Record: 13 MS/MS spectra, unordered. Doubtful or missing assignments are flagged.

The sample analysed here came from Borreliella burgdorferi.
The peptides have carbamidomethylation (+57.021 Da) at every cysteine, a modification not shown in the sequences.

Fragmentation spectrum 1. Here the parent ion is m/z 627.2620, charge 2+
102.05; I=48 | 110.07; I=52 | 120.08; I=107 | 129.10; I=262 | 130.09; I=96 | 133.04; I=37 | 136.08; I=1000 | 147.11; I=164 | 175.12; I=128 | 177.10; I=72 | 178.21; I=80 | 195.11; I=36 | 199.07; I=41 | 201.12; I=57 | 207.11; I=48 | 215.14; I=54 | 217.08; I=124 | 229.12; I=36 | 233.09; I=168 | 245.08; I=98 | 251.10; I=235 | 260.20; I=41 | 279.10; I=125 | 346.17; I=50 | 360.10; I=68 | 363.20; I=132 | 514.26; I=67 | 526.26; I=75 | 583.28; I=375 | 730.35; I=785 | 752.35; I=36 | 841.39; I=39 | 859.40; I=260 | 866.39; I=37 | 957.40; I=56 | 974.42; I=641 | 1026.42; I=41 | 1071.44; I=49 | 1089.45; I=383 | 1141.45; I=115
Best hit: YDN[+0.9840]EFGYSTR via the M+1 peak
Conf.: 99%
Modifications: deamidation on N3
Elemental formula: C55H73N13O21
Monoisotopic mass: 1251.5044 Da
Annotated peaks: 175.12: y1, 363.20: y3, 526.26: y4, 583.28: y5, 730.35: y6, 859.40: y7, 974.42: y8, 1089.45: y9, 279.10: b2, 346.17: y3-NH3, 841.39: y7-H2O, 957.40: y8-NH3, 1071.44: y9-H2O, 251.10: a2, 217.08: N[+0.9840]E-CO internal, 245.08: N[+0.9840]E internal, 360.10: DN[+0.9840]E internal, 102.05: imm. E, 120.08: imm. F, 136.08: imm. Y

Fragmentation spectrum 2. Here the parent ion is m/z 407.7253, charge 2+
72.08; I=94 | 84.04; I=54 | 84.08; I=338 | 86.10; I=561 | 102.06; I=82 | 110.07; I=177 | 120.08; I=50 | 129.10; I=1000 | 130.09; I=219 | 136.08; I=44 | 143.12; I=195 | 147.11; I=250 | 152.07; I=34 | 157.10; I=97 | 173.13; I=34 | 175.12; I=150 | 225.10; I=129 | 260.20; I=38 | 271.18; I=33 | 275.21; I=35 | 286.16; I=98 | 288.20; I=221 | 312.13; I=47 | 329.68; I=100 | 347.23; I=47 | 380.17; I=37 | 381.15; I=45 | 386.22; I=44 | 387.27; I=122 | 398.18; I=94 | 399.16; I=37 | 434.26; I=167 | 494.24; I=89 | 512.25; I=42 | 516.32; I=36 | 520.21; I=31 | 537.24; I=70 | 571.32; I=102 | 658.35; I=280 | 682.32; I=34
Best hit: [+42.0106]-ISHSSLK via the M+1 peak
Conf.: 90%
Modifications: acetylation on the N-terminus
Elemental formula: C35H60N10O12
Monoisotopic mass: 812.4392 Da
Annotated peaks: 147.11: y1, 260.20: y2, 347.23: y3, 434.26: y4, 571.32: y5, 286.16: y5²⁺, 658.35: y6, 329.68: y6²⁺, 129.10: y1-H2O, 130.09: y1-NH3, 312.13: SHS internal, 399.16: SHSS internal, 84.08: imm. K-NH3, 86.10: imm. L/I, 110.07: imm. H

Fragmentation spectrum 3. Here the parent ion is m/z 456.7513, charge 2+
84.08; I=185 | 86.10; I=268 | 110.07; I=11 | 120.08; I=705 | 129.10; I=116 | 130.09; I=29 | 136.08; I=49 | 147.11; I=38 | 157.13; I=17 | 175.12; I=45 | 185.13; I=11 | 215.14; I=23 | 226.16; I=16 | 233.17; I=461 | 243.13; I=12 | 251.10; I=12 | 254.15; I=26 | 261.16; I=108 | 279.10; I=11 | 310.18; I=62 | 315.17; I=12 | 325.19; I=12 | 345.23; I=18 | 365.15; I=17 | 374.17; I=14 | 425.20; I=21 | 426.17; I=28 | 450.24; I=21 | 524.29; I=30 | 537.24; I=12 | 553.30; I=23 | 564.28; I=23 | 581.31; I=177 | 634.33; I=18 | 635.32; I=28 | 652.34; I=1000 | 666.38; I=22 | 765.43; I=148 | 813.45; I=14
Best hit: RTARN[+0.9840]YK via the M+3 peak
Conf.: 90%
Modifications: deamidation on N5
Elemental formula: C38H64N14O12
Monoisotopic mass: 908.4828 Da
Annotated peaks: 147.11: y1, 310.18: y2, 425.20: y3, 581.31: y4, 652.34: y5, 129.10: y1-H2O, 130.09: y1-NH3, 564.28: y4-NH3, 635.32: y5-NH3, 84.08: imm. K-NH3, 136.08: imm. Y

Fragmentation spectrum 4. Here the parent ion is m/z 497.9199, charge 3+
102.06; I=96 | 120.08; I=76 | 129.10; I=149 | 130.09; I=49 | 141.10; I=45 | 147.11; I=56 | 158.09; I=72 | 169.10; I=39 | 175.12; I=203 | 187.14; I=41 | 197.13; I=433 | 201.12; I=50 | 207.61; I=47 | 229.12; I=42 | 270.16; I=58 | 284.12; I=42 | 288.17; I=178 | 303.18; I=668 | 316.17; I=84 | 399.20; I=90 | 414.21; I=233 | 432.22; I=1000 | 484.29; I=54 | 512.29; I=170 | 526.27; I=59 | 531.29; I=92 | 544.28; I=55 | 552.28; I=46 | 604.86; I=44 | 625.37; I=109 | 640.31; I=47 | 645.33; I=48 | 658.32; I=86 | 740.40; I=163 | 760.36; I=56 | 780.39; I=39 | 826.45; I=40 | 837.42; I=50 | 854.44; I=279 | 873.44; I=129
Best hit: [+42.0106]-IM[+15.9949]W[+15.9949]ILDNVEGAR via the M+1 peak
Conf.: 90%
Modifications: acetylation on the N-terminus, oxidation on M2 and oxidation on W3
Elemental formula: C65H103N17O21S
Monoisotopic mass: 1489.7235 Da
Annotated peaks: 175.12: y1, 303.18: y3, 432.22: y4, 531.29: y5, 645.33: y6, 760.36: y7, 873.44: y8, 158.09: y1-NH3, 414.21: y4-H2O, 207.61: y4-H2O²⁺, 201.12: LD-CO internal, 229.12: LD internal, 288.17: W[+15.9949]I-CO internal, 316.17: W[+15.9949]I internal, 544.28: W[+15.9949]ILD internal, 102.06: imm. E

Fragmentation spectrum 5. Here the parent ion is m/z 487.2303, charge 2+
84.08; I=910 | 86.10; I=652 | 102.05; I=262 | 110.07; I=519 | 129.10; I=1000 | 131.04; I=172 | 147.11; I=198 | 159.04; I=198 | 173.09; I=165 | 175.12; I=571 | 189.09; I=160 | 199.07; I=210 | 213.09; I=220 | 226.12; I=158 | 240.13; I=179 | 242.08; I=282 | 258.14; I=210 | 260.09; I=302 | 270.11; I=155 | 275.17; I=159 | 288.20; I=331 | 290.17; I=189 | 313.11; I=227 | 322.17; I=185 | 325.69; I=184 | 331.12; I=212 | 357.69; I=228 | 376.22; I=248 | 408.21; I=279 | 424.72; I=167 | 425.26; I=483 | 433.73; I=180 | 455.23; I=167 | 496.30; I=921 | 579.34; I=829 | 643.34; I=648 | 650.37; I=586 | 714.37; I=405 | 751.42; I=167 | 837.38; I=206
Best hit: [+42.0106]-DTAM[+15.9949]AHIR via the M+1 peak
Conf.: 90%
Modifications: acetylation on the N-terminus and oxidation on M4
Elemental formula: C39H65N13O14S
Monoisotopic mass: 971.4495 Da
Annotated peaks: 175.12: y1, 288.20: y2, 425.26: y3, 496.30: y4, 643.34: y5, 322.17: y5²⁺, 714.37: y6, 357.69: y6²⁺, 408.21: y7²⁺, 579.34: y5-CH4SO, 290.17: y5-CH4SO²⁺, 650.37: y6-CH4SO, 325.69: y6-CH4SO²⁺, 751.42: y7-CH4SO, 376.22: y7-CH4SO²⁺, 86.10: imm. L/I, 110.07: imm. H

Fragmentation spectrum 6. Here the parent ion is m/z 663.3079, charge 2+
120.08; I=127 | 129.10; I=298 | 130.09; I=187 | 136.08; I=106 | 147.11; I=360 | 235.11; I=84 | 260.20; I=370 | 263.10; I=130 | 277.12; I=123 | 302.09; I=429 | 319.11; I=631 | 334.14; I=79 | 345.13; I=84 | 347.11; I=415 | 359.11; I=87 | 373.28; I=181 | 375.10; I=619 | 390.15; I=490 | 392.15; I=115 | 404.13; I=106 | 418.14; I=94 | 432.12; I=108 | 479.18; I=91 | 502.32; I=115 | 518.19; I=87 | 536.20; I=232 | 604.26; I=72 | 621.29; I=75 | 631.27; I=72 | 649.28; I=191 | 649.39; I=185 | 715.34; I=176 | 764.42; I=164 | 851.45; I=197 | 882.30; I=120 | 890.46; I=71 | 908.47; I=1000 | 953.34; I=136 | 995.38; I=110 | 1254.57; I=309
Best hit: [+42.0106]-ETN[+0.9840]SSN[+0.9840]FIEIK
Conf.: 95%
Modifications: acetylation on the N-terminus, deamidation on N3 and deamidation on N6
Elemental formula: C57H88N12O24
Monoisotopic mass: 1324.6034 Da
Mass error: -1.7 ppm
Annotated peaks: 147.11: y1, 260.20: y2, 502.32: y4, 649.39: y5, 764.42: y6, 851.45: y7, 129.10: y1-H2O, 130.09: y1-NH3, 120.08: imm. F

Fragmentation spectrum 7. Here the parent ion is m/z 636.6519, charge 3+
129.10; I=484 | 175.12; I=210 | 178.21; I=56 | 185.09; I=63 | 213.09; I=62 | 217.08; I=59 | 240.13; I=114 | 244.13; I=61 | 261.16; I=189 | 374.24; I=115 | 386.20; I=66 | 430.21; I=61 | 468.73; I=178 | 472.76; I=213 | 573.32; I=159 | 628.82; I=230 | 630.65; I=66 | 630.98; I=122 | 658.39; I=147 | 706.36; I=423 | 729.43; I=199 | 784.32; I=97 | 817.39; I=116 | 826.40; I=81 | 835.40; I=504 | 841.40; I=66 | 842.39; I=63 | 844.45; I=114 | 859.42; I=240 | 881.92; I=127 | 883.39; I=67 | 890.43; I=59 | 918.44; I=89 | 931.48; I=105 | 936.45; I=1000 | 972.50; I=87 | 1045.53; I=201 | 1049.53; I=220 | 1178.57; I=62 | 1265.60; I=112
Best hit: no confident match

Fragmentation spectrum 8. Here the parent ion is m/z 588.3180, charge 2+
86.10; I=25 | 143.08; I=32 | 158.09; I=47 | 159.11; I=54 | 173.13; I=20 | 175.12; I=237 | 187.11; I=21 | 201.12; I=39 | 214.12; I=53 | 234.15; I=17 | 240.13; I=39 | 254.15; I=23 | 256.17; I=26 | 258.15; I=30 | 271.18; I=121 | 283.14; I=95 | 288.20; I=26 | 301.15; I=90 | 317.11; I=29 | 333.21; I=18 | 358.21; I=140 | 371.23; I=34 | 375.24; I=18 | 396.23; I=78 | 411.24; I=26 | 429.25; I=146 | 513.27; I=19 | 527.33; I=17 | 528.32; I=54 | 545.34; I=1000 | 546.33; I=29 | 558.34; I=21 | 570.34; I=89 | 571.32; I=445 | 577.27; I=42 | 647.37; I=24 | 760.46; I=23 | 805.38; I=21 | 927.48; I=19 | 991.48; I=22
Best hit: not identified

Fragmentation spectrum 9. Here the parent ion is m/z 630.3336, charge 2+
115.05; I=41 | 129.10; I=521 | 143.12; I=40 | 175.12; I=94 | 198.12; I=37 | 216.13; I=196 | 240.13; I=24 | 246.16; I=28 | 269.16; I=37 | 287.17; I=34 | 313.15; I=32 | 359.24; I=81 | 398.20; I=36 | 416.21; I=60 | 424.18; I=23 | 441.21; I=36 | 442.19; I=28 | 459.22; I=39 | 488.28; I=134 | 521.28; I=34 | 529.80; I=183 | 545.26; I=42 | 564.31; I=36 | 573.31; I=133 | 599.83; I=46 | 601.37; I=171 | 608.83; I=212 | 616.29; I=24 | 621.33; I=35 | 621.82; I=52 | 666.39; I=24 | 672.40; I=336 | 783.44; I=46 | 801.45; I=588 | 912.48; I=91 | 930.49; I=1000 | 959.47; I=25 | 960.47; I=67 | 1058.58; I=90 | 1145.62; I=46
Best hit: [+42.0106]-ASKEEAIELAR via the M+1 peak
Conf.: 90%
Modifications: acetylation on the N-terminus
Elemental formula: C53H91N15O20
Monoisotopic mass: 1257.6565 Da
Annotated peaks: 175.12: y1, 246.16: y2, 359.24: y3, 488.28: y4, 601.37: y5, 672.40: y6, 801.45: y7, 930.49: y8, 1058.58: y9, 529.80: y9²⁺, 1145.62: y10, 573.31: y10²⁺, 783.44: y7-H2O, 912.48: y8-H2O, 521.28: y9-NH3²⁺, 564.31: y10-H2O²⁺, 621.33: parent-NH3²⁺, 198.12: SK-H2O internal, 216.13: SK internal, 621.82: parent-NH3²⁺ isotope

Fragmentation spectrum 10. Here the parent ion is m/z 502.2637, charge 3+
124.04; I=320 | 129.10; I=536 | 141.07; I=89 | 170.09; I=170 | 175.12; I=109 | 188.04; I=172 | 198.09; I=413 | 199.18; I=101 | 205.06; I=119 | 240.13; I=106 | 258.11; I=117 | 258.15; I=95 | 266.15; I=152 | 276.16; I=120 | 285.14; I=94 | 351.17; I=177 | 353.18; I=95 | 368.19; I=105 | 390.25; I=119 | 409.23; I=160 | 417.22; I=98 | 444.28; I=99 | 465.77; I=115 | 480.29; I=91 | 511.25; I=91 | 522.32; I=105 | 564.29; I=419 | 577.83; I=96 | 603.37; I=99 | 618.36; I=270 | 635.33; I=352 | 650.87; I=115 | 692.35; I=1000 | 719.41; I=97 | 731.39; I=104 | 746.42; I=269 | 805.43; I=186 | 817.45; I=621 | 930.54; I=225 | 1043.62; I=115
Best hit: GM[+15.9949]EQLIAQDLSKR
Conf.: 99%
Modifications: oxidation on M2
Elemental formula: C62H109N19O22S
Monoisotopic mass: 1503.7715 Da
Mass error: -1.5 ppm
Annotated peaks: 175.12: y1, 390.25: y3, 618.36: y5, 746.42: y6, 817.45: y7, 409.23: y7²⁺, 930.54: y8, 465.77: y8²⁺, 1043.62: y9, 522.32: y9²⁺, 650.87: y11²⁺, 205.06: b2, 577.83: y10-NH3²⁺, 141.07: b2-CH4SO, 511.25: b5-CH4SO

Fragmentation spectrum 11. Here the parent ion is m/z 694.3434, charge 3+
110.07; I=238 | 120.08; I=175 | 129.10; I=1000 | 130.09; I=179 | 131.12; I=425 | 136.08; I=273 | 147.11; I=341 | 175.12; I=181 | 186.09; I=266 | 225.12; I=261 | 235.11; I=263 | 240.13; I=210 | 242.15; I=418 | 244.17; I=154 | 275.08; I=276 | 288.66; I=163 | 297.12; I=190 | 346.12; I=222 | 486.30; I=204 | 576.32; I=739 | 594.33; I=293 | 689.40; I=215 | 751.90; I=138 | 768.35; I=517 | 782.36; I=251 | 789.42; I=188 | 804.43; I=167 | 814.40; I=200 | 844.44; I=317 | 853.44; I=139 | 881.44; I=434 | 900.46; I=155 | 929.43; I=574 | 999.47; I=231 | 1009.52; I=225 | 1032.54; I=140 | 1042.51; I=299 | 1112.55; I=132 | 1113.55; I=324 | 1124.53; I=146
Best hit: unknown

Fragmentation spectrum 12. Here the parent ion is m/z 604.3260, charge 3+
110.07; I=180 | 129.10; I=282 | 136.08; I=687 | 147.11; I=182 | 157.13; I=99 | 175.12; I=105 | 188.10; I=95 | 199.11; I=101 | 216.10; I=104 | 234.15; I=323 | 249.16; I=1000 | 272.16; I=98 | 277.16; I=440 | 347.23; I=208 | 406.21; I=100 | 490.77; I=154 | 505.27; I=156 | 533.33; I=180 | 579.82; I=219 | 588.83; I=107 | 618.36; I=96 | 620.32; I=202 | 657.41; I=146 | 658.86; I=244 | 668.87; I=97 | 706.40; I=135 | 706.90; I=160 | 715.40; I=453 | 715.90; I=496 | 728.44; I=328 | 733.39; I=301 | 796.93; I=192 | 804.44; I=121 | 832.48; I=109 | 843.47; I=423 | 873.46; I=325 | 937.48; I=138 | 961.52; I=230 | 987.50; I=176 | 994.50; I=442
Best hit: no reliable match

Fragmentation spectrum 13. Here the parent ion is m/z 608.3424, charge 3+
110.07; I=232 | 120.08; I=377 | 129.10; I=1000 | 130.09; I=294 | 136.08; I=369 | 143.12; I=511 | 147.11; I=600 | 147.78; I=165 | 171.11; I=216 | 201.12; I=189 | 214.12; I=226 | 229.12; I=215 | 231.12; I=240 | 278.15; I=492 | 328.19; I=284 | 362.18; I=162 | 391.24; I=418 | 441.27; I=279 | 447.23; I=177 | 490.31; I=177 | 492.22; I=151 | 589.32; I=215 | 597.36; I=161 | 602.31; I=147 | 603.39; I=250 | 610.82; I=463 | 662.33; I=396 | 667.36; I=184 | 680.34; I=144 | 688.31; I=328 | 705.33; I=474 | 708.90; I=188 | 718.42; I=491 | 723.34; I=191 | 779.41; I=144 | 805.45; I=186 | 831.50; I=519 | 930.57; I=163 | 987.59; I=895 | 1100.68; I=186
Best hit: [+42.0106]-GLEDKHIGVIDLVLMK via the M+1 peak
Conf.: 99%
Modifications: acetylation on the N-terminus
Elemental formula: C82H140N20O24S
Monoisotopic mass: 1821.0070 Da
Annotated peaks: 147.11: y1, 278.15: y2, 391.24: y3, 490.31: y4, 603.39: y5, 718.42: y6, 831.50: y7, 930.57: y8, 987.59: y9, 1100.68: y10, 805.45: y14²⁺, 129.10: y1-H2O, 130.09: y1-NH3, 143.12: IG-CO internal, 171.11: IG internal, 201.12: ID-CO internal, 229.12: ID internal, 328.19: VID internal, 441.27: VIDL internal, 110.07: imm. H